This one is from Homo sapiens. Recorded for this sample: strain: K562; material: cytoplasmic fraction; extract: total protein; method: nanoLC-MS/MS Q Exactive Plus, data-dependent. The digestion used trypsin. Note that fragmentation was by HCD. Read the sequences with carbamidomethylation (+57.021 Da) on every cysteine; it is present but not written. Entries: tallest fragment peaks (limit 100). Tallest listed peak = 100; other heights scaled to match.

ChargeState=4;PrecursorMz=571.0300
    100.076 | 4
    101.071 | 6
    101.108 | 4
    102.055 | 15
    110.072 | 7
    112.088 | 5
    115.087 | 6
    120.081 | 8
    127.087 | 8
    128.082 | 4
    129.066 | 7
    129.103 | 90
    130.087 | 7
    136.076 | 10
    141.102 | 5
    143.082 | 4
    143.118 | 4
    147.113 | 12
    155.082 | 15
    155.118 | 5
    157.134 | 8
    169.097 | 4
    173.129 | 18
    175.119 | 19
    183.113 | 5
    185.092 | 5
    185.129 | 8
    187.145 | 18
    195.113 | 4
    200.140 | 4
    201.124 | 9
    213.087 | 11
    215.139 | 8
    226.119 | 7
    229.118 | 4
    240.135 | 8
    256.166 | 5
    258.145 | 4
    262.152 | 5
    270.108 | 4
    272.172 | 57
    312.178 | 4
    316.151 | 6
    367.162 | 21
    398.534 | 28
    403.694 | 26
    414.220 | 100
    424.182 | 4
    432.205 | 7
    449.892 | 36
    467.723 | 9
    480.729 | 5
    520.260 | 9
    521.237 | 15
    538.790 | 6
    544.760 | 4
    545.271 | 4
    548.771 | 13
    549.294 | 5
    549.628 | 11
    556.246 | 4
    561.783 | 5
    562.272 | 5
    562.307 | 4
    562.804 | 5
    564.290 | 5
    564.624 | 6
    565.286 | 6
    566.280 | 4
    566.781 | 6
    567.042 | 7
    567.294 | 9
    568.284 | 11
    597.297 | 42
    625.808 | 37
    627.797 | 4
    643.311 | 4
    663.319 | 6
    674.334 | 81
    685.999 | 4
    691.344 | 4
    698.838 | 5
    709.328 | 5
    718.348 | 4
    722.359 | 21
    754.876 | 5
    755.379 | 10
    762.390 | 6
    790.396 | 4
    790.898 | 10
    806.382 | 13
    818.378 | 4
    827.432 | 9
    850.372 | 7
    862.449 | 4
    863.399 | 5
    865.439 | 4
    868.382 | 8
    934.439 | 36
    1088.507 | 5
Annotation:
175.12	y1 +R
272.17	y2 +P
432.21	y3 +C
827.43	y7
414.22	y7²⁺
520.26	y9²⁺ +PD
548.77	y10²⁺ +G
597.30	y11²⁺ +P
398.53	y11³⁺
625.81	y12²⁺ +G
674.33	y13²⁺ +P
449.89	y13³⁺
686.00	y20³⁺
718.35	y21³⁺ +P
129.07	b2 +AG
226.12	b3 +P
568.28	b6 +ARD
722.36	b8 +PG
934.44	b10 +PD
467.72	b10²⁺
1088.51	b12 +PG
544.76	b12²⁺
101.07	a2
115.09	int. AA-CO
127.09	int. GP-CO
141.10	int. PA-CO
143.08	int. AA
155.08	int. GP
169.10	int. PA
185.09	int. DP-CO
213.09	int. DP
240.14	int. PAA
270.11	int. DPG
367.16	int. DPGP
521.24	int. PGPDPG
112.09	immonium R-NH3
Proposed peptides:
#1 AGPARDPGPDPGPGPDPAARCPR [0.99]
Explained intensity: 57%
Protein: E3 ubiquitin-protein ligase TRIM65 (TRIM65, Q6PJ69)
Location: 75-97
Stretches of unproven order: A1-G2, A4-D6, P7-G8, P9-D10, P15-D16, P17-R20